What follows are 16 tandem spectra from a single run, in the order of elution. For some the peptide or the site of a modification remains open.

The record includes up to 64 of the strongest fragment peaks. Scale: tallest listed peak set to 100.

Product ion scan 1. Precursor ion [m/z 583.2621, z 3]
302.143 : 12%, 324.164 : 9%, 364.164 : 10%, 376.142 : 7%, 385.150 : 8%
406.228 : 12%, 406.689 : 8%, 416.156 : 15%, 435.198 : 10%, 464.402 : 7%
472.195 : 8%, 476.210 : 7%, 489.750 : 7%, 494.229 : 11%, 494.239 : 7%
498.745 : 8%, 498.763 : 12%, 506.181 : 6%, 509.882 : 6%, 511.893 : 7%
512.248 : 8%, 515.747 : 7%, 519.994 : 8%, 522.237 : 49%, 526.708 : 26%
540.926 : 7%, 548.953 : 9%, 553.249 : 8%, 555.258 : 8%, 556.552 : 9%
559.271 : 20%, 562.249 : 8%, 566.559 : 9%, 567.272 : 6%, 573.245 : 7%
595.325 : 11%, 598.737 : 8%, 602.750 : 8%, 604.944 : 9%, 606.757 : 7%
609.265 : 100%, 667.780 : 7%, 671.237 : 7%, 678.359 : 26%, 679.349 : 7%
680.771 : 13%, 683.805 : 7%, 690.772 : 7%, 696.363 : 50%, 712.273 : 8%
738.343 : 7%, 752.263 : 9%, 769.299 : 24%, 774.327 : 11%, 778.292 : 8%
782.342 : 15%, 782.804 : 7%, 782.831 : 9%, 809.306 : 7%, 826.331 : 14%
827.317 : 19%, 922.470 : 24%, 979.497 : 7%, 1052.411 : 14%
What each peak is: nothing assigned
Suggested sequence: none found

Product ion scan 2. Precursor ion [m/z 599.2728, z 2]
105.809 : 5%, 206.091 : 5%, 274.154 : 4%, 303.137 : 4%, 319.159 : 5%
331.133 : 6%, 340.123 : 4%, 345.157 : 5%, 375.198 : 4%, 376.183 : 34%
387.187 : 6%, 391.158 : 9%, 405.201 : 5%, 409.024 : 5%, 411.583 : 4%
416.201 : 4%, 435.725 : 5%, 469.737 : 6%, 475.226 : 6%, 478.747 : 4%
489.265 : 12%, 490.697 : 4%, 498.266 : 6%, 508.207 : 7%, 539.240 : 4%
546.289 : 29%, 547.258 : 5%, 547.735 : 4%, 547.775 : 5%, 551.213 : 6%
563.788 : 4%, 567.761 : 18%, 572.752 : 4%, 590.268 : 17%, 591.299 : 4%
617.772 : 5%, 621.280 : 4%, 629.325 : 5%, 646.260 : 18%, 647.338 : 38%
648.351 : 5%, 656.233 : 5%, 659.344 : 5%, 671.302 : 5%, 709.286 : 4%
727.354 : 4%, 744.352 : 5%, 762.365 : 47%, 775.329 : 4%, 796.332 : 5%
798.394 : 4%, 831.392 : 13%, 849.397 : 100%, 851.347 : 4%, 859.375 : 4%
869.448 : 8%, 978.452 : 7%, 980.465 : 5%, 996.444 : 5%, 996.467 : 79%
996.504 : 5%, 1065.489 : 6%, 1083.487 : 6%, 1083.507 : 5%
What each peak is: 319.16 is y3 +DGK, 376.18 is y4 +G, 489.27 is y5 +L, 546.29 is y6 +G, 647.34 is y7 +T, 762.37 is y8 +D, 849.40 is y9 +S, 996.47 is y10 +F, 1083.49 is y11 +S, 551.21 is b5, 709.29 is b7 +TG, 629.33 is y7-18, 744.35 is y8-18, 831.39 is y9-18, 416.20 is y9-18^2+, 978.45 is y10-18, 1065.49 is y11-18, 590.27 is precursor-18^2+, 387.19 is int. DTGL
Suggested sequence: (+57.02)-GSFSDTGLGDGK (highly likely)

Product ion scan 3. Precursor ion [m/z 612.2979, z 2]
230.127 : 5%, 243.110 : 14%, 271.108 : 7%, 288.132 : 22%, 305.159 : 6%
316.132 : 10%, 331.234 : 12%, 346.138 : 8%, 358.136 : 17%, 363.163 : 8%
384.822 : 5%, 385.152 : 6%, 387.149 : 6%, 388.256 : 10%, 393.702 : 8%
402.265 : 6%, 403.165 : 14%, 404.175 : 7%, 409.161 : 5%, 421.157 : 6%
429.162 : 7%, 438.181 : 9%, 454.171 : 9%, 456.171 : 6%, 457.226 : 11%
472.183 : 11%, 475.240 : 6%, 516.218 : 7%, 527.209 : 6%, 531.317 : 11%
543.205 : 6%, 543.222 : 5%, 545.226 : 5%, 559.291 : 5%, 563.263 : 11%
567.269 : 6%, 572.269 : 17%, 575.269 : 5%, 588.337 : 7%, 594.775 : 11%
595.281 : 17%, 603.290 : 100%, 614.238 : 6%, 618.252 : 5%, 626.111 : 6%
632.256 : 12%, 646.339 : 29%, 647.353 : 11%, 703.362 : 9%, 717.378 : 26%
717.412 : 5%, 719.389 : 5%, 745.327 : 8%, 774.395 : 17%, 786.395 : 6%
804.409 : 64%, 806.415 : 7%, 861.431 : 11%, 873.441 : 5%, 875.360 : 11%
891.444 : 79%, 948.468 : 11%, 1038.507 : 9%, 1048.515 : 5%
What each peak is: 331.23 is y3 +ALK, 402.27 is y4 +A, 531.32 is y5 +E, 646.34 is y6 +D, 717.38 is y7 +A, 804.41 is y8 +S, 891.44 is y9 +S, 1038.51 is y10 +F, 786.40 is y8-18, 393.70 is y8-18^2+, 873.44 is y9-18, 316.13 is b2-17, 403.17 is b3-17, 875.36 is b8-18, 305.16 is a2, 603.29 is precursor-18^2+, 387.15 is int. ADEA
Suggested sequence: (+57.02)-QFSSADEAALK (more likely than not)

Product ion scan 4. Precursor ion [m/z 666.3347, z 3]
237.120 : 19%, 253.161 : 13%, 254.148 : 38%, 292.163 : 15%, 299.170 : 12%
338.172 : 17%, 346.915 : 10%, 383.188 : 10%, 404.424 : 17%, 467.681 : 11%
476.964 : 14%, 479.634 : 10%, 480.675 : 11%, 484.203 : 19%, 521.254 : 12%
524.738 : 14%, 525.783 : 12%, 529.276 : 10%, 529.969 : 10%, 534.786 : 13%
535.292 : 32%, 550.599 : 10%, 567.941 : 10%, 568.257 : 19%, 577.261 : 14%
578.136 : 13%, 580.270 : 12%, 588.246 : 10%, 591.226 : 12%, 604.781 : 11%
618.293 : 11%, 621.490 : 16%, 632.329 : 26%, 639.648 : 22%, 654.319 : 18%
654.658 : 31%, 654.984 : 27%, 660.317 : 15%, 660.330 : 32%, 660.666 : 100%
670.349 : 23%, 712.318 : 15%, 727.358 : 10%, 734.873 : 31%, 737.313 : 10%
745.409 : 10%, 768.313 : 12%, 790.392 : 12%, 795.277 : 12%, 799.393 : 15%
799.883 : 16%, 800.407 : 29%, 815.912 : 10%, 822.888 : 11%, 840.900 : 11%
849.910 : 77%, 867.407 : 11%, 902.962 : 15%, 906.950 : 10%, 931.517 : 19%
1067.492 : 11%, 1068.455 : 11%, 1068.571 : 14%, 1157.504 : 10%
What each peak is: 632.33 is y5, 745.41 is y6 +I, 931.52 is y8 +SV, 1068.57 is y9 +H, 534.79 is y9^2+, 670.35 is y12^2+ +DGV, 734.87 is y13^2+ +E, 799.39 is y14^2+ +E, 849.91 is y15^2+ +T, 299.17 is b2 +(+57.02)-QL, 577.26 is b10^2+, 525.78 is y9-18^2+, 790.39 is y14-18^2+, 840.90 is y15-18^2+, 383.19 is b3-17, 524.74 is b9-18^2+, 568.26 is b10-18^2+, 660.33 is precursor-18^3+, 660.67 is precursor-17^3+
Suggested sequence: (+57.02)-QLTEEDGVHSVIEENIK (more likely than not)

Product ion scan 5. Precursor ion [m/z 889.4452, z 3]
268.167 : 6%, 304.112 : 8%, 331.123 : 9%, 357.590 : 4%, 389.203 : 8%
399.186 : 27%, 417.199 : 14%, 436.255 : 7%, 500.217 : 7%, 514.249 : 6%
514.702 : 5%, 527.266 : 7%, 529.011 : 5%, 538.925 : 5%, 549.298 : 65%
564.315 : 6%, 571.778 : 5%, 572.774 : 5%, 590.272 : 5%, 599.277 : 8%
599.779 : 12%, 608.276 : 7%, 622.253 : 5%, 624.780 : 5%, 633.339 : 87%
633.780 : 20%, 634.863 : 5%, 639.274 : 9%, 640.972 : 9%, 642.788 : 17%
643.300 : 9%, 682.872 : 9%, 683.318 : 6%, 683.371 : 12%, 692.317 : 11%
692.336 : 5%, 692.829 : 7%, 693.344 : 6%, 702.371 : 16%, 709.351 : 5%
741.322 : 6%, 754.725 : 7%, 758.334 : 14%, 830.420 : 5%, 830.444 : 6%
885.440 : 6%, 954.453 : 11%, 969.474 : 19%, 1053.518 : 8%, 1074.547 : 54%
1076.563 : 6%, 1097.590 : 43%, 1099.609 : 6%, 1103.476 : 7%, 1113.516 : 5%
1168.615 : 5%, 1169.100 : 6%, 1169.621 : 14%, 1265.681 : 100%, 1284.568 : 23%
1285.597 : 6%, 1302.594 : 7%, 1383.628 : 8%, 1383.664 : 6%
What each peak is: 702.37 is y6, 830.42 is y7 +Q, 1097.59 is y10 +PAV, 549.30 is y10^2+, 1168.62 is y11 +A, 1265.68 is y12 +P, 633.34 is y12^2+, 682.87 is y13^2+ +V, 331.12 is b3 +(+57.02)-GDT, 758.33 is b8, 1302.59 is b14, 639.27 is b7-18, 1284.57 is b14-18, 1383.63 is b15-18, 268.17 is int. VPA, 417.20 is int. DTLS, 436.26 is int. PAPAV, 564.32 is int. PAPAVQ, 683.37 is y13^2+ M+1
Suggested sequence: (+57.02)-GDTPASATAGDTLSVPAPAVQPEESLK (less likely)

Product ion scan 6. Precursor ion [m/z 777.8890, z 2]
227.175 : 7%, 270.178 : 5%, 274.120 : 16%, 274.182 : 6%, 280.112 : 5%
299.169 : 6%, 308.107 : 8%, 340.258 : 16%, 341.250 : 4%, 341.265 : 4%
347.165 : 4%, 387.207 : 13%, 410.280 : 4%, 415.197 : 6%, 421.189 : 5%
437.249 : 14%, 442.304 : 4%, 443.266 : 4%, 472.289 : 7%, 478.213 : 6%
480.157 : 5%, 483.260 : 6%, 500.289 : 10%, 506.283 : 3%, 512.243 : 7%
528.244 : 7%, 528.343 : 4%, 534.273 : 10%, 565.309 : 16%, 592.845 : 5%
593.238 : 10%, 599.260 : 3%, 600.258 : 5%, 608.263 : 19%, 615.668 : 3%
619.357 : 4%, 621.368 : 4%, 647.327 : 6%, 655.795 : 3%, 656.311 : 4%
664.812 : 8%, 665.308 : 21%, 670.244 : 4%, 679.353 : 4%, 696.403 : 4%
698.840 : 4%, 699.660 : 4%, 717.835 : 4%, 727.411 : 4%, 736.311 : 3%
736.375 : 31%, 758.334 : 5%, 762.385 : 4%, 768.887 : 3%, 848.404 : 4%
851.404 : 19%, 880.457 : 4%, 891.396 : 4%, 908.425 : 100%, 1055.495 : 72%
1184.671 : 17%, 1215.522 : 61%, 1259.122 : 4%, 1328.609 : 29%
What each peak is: 274.18 is y2 +VR, 437.25 is y3 +Y, 565.31 is y4 +Q, 679.35 is y5 +N, 736.38 is y6 +G, 851.40 is y7 +D, 908.43 is y8 +G, 1055.50 is y9 +F, 528.24 is y9^2+, 1215.52 is y10 +C(+57.02), 608.26 is y10^2+, 1328.61 is y11 +L, 664.81 is y11^2+, 227.18 is b2 +LL, 340.26 is b3 +L, 500.29 is b4 +C(+57.02), 891.40 is y8-17, 599.26 is y10-18^2+, 655.80 is y11-18^2+, 768.89 is precursor-18^2+, 274.12 is int. LC(+57.02), 280.11 is int. C(+57.02)F-28, 308.11 is int. C(+57.02)F, 387.21 is int. LLC(+57.02), 421.19 is int. LC(+57.02)F, 478.21 is int. LC(+57.02)FG, 480.16 is int. C(+57.02)FGD, 534.27 is int. LLC(+57.02)F
Suggested sequence: LLLC(+57.02)FGDGNQYVR (almost certain)

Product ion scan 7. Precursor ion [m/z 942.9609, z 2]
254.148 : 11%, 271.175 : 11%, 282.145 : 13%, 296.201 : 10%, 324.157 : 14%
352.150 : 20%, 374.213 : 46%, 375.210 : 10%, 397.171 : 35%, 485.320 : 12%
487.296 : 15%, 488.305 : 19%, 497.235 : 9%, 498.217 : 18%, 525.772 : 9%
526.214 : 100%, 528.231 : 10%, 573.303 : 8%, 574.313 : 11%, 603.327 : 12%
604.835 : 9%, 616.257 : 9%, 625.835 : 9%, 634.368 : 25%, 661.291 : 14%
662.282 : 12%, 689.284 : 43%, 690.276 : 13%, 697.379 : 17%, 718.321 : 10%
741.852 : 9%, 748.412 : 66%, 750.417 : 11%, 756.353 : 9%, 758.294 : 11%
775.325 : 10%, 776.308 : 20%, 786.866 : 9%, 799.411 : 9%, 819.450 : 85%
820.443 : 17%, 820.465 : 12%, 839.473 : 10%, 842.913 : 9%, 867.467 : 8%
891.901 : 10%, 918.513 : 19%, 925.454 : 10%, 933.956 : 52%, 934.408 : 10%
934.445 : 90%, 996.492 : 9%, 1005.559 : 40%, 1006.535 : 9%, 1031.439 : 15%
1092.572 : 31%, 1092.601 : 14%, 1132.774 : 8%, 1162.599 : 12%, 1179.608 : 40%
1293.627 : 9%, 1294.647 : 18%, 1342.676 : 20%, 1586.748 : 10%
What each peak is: nothing assigned
Suggested sequence: unassigned

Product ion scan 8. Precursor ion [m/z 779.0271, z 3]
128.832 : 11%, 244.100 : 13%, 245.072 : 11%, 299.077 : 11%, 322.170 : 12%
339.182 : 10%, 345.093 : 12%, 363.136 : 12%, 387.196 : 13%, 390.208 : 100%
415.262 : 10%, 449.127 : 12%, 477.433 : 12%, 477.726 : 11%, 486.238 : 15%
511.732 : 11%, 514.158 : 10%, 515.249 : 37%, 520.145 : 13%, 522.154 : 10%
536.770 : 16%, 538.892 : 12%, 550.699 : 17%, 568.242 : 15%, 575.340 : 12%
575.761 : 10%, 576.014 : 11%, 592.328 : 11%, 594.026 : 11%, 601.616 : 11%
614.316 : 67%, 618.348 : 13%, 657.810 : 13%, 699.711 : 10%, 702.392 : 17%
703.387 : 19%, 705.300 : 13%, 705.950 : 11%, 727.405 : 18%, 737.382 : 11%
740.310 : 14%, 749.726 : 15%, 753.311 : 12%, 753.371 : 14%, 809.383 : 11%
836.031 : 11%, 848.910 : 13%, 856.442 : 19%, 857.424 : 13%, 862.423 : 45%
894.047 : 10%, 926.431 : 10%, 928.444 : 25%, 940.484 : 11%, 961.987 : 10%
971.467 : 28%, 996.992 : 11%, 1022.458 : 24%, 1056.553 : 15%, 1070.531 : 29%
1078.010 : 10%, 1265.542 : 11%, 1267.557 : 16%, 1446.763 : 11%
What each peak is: 390.21 is y3 +SQR, 702.39 is y6 +QAL, 862.42 is y7 +C(+57.02), 1022.46 is y8 +C(+57.02), 511.73 is y8^2+, 575.76 is y9^2+ +Q, 1265.54 is y10 +D, 740.31 is y12^2+ +DV, 515.25 is b4, 614.32 is b5 +V, 727.41 is b6 +L, 856.44 is b7 +E, 971.47 is b8 +D, 1070.53 is b9 +V, 449.13 is int. QC(+57.02)C(+57.02)
Suggested sequence: (+57.02)-TLDQVLEDVDQC(+57.02)C(+57.02)QALSQR (more likely than not)

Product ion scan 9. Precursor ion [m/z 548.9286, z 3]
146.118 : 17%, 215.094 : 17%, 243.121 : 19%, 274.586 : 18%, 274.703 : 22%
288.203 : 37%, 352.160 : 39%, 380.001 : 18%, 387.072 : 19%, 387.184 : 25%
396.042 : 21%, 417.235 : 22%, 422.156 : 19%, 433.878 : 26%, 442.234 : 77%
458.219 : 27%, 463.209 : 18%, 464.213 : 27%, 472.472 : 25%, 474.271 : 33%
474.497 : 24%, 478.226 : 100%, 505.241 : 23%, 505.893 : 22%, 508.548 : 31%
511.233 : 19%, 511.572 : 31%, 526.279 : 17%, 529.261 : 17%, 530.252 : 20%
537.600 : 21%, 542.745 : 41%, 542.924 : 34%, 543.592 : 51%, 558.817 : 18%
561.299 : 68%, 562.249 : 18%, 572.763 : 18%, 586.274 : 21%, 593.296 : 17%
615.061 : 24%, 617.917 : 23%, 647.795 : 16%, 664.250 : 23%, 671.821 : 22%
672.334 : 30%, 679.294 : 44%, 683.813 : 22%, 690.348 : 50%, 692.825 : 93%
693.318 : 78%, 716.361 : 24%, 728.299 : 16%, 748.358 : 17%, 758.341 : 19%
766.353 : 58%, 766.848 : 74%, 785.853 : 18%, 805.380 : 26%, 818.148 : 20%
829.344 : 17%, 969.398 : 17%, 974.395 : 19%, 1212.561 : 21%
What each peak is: 288.20 is y2 +IR, 474.27 is y4 +GE, 561.30 is y5 +S, 690.35 is y6 +E, 805.38 is y7 +D, 692.83 is y12^2+, 766.35 is y13^2+ +F, 672.33 is y6-18, 683.81 is y12-18^2+, 542.92 is precursor-18^3+, 766.85 is y13^2+ M+1
Suggested sequence: LFSLELVDESGEIR with a calcium ion in place of two protons (+37.947 Da) (unlocalised) (highly likely)

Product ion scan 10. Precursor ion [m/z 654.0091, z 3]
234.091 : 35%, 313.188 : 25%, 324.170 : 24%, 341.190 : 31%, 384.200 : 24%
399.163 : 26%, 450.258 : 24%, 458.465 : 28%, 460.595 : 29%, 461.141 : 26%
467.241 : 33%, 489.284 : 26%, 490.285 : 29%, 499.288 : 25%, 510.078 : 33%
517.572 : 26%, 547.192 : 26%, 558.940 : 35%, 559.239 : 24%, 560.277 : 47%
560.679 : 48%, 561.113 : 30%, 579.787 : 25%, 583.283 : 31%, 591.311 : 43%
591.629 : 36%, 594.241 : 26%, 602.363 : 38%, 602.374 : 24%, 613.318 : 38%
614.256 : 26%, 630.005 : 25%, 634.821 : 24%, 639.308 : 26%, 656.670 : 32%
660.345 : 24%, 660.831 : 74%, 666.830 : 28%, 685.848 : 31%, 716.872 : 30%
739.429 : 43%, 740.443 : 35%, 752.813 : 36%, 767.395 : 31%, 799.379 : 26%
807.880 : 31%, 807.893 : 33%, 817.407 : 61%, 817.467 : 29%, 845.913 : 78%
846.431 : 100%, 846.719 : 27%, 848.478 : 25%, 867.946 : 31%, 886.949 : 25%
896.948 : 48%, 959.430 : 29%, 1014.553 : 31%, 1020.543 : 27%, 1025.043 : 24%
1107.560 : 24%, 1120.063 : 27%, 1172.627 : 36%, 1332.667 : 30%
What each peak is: 489.28 is y4, 602.36 is y5 +L, 739.43 is y6 +H, 1014.55 is y8 +FQ, 1172.63 is y10 +SA, 1332.67 is y11 +C(+57.02), 666.83 is y11^2+, 817.41 is y14^2+ +TTV, 845.91 is y15^2+ +G, 886.95 is y16-17^2+
Suggested sequence: GLVGTTVC(+57.02)SAFQHLGWVK (highly likely)

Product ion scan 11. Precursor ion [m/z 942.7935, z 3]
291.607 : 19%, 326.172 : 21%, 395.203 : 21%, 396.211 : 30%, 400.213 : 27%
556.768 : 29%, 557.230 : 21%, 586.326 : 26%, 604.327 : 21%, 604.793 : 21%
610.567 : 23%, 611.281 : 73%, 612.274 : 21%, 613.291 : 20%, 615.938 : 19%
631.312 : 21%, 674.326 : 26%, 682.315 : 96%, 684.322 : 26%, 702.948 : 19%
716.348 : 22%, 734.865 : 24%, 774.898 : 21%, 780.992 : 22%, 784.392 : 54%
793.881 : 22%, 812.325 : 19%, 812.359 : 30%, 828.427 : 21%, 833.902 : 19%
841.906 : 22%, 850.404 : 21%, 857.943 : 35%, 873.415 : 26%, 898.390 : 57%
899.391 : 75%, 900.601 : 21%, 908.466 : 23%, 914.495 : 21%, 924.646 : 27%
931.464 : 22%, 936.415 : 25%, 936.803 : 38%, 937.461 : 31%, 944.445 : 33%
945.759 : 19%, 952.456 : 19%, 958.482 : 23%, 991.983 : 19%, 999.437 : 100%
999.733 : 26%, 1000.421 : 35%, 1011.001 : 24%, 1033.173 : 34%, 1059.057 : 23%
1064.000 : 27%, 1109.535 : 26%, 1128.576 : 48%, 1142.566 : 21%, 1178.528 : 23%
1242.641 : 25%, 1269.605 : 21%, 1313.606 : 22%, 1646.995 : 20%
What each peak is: 395.20 is y3 +YGR, 611.28 is y5 +TD, 682.32 is y6 +A, 898.39 is y8 +SE, 999.44 is y9 +T, 556.77 is y10^2+ +L, 716.35 is b6, 1128.58 is b9 +ILE(+57.02), 1242.64 is b10 +N, 784.39 is b13^2+ +PDL, 857.94 is b14^2+ +F, 613.29 is b10-17^2+, 936.80 is precursor-18^3+, 326.17 is int. PDL, 586.33 is int. PDLFL
Suggested sequence: KLSEEEILE(+57.02)NPDLFLTSEATDYGR (less likely)

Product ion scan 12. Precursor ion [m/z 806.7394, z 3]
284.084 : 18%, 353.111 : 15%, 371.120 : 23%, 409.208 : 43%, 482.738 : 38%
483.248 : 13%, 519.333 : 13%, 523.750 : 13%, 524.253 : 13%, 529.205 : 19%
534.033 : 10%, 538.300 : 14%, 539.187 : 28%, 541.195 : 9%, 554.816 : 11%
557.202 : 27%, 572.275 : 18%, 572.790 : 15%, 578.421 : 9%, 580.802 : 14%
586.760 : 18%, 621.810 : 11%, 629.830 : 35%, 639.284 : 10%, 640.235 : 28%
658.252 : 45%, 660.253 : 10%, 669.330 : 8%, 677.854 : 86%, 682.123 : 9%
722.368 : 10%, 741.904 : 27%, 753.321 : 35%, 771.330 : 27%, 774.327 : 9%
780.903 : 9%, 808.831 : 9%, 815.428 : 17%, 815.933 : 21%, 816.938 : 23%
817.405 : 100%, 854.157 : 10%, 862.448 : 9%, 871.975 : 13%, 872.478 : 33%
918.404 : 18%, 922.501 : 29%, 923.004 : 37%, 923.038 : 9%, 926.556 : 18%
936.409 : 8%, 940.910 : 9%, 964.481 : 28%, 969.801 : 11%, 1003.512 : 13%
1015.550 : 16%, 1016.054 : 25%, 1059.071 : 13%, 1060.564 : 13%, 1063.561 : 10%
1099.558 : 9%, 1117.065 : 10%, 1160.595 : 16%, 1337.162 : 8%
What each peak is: 817.41 is y8, 409.21 is y8^2+, 964.48 is y9 +F, 482.74 is y9^2+, 1063.56 is y10 +V, 1160.60 is y11 +P, 580.80 is y11^2+, 677.85 is y13^2+ +PP, 741.90 is y14^2+ +K, 815.43 is y15^2+ +F, 871.98 is y16^2+ +L, 922.50 is y17^2+ +T, 1015.55 is y18^2+ +W, 1059.07 is y19^2+ +S, 936.41 is b7, 284.08 is b2-18, 371.12 is b3-18, 557.20 is b4-18, 658.25 is b5-18, 771.33 is b6-18, 918.40 is b7-18, 523.75 is b8-18^2+, 524.25 is b8-17^2+, 572.28 is b9-18^2+, 669.33 is b11-18^2+, 538.30 is int. PPPVF, 815.93 is y15^2+ M+1, 923.00 is y17^2+ M+1, 1016.05 is y18^2+ M+1
Suggested sequence: (+57.02)-EDSWTLFKPPPVFPVDNSSAK (about even) / ED(+57.02)SWTLFKPPPVFPVDNSSAK (less likely) / E(+57.02)DSWTLFKPPPVFPVDNSSAK (less likely)
Same sequence; the site is what is uncertain.

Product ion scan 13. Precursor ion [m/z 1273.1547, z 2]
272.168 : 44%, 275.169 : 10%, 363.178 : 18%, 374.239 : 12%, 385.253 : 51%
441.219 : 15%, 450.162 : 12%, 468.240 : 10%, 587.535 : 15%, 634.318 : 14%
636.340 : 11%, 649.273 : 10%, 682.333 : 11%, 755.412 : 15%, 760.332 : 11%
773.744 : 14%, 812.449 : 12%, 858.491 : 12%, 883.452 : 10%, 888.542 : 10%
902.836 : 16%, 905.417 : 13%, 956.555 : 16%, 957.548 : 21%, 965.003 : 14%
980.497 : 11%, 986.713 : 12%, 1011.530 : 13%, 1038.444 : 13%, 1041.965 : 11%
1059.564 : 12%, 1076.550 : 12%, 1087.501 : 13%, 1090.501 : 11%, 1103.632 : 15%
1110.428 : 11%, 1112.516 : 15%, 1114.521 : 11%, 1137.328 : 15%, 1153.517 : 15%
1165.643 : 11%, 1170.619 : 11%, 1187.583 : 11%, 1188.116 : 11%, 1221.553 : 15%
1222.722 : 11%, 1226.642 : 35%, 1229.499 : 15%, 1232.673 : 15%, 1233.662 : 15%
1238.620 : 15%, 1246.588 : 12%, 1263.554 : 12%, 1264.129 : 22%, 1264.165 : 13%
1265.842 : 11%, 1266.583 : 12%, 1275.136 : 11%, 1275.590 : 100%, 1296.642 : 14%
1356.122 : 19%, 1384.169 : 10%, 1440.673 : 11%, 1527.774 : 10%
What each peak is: 272.17 is y2 +PR, 385.25 is y3 +L, 755.41 is y7, 812.45 is y8 +G, 1011.53 is y10 +QA, 1226.64 is y13 +GSA, 1188.12 is y23^2+, 956.56 is b8, 1103.63 is b9 +F, 1232.67 is b10 +E, 1296.64 is y14-17, 1264.17 is precursor-18^2+
Suggested sequence: (+57.02)-IPISIEFVFESGSAQAGGNQALPR (less likely)

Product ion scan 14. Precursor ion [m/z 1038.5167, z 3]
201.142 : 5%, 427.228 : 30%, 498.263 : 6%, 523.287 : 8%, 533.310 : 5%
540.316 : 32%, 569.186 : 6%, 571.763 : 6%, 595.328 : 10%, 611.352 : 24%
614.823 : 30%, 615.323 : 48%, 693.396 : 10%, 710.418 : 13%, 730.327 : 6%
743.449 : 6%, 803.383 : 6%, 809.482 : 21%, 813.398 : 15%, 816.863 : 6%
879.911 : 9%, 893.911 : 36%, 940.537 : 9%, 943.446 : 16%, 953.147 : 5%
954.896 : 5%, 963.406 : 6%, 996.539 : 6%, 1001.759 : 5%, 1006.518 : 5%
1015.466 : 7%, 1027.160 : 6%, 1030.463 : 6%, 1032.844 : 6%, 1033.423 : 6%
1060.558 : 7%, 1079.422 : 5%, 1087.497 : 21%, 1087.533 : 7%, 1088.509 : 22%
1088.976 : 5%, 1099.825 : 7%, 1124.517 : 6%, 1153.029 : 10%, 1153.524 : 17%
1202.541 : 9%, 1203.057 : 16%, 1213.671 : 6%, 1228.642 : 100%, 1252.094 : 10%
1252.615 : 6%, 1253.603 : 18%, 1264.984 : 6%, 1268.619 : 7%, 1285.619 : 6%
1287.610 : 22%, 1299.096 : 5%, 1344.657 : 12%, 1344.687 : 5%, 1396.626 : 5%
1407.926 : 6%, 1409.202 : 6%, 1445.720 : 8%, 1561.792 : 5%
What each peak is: nothing assigned
Suggested sequence: no peptide assigned

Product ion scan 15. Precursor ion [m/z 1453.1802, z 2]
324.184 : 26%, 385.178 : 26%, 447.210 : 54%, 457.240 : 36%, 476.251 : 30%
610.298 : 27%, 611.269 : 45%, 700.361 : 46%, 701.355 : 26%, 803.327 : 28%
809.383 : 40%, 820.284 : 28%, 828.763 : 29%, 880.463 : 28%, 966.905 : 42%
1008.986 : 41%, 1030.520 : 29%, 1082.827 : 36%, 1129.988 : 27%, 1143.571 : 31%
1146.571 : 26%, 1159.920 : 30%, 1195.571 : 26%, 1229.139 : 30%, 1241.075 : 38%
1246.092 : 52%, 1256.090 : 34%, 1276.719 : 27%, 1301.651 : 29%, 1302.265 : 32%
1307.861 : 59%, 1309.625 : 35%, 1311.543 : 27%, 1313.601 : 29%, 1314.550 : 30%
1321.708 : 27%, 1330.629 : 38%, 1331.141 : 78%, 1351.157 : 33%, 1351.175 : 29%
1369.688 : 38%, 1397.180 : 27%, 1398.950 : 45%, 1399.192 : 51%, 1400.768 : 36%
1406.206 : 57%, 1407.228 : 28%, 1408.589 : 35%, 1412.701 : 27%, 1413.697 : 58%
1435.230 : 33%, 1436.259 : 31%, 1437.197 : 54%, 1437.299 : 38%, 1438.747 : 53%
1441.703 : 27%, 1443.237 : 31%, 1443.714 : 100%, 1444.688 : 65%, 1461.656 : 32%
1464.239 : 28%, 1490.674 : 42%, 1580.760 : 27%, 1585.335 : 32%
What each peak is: 457.24 is y3 +YFK, 700.36 is b7, 1444.69 is precursor-17^2+
Suggested sequence: SSDPLSLFQELSLGSSSGSN(+0.98)GFYSYFK (less likely) / SSDPLSLFQELSLGSSSGSNGFYSYFK selected as M+1 (less likely)
A deamidated peptide is hard to tell from a heavier isotope of the unmodified one.

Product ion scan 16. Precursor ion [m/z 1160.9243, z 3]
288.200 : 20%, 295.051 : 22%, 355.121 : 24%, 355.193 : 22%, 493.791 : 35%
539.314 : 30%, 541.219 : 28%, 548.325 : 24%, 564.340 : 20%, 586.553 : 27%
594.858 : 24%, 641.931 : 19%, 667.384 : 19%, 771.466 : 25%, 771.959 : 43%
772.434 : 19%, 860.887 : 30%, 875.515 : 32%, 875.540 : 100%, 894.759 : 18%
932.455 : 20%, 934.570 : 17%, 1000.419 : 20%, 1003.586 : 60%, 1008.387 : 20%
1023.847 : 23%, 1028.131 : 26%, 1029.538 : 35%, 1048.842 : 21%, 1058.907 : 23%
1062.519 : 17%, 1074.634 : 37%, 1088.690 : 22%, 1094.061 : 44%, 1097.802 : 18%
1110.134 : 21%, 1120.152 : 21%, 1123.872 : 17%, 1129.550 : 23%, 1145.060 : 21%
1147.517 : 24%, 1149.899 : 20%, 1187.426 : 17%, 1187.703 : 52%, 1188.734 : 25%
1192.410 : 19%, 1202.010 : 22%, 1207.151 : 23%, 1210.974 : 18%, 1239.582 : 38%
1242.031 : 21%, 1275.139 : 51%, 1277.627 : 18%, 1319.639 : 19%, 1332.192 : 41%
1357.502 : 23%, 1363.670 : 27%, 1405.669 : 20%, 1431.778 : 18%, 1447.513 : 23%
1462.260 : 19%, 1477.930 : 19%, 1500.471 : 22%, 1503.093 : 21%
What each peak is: nothing assigned
Suggested sequence: no confident match

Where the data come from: The material is from Homo sapiens. The sample: strain: FreeStyle 293-F; material: cells; treatment: biotinylated GCGR agonist; dose: 1 µM; time: 10 min. Enzyme used for proteolysis: trypsin.